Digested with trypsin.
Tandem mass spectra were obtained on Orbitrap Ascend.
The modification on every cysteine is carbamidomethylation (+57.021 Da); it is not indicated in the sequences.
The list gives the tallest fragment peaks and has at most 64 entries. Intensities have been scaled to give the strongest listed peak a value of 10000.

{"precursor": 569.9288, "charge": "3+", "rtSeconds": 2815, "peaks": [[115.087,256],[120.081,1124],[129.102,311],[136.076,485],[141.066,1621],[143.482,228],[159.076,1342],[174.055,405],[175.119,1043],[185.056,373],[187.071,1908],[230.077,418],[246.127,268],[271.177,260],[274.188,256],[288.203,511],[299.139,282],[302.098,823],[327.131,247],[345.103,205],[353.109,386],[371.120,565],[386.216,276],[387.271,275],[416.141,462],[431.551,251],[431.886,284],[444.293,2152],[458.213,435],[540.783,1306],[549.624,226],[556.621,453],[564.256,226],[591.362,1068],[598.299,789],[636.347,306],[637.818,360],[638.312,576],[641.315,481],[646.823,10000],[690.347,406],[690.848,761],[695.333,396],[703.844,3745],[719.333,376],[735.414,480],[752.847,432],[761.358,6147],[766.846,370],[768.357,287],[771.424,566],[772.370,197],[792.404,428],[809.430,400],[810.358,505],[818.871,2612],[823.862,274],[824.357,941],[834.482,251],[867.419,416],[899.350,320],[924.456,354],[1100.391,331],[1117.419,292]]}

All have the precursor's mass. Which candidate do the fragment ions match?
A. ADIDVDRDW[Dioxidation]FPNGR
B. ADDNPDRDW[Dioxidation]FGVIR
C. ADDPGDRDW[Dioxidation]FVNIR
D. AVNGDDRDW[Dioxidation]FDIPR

B, that is, ADDNPDRDW[Dioxidation]FGVIR. Tally of matched b and y ions: 4 for A, 18 for B, 7 for C and 2 for D.

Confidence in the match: fairly confident
Matched peaks:
mz,ion
646.823,y10 2+
761.358,y12 2+
703.844,y11 2+
818.871,y13 2+
444.293,y4
187.071,b2
159.076,a2
540.783,y8 2+
120.081,imm. F
591.362,y5
175.119,y1
302.098,b3
598.299,y9 2+
638.312,y10-NH3 2+
288.203,y2
810.358,y13-NH3 2+
416.141,b4
752.847,y12-NH3 2+
792.404,y6-NH3
230.077,internal DN
809.430,y6
695.333,y11-NH3 2+
637.818,y10-H2O 2+
924.456,y7
1100.391,b9-NH3
899.350,b8
1117.419,b9
387.271,y3
271.177,y2-NH3
327.131,internal DNP
564.256,prec-NH3 3+
345.103,internal DDN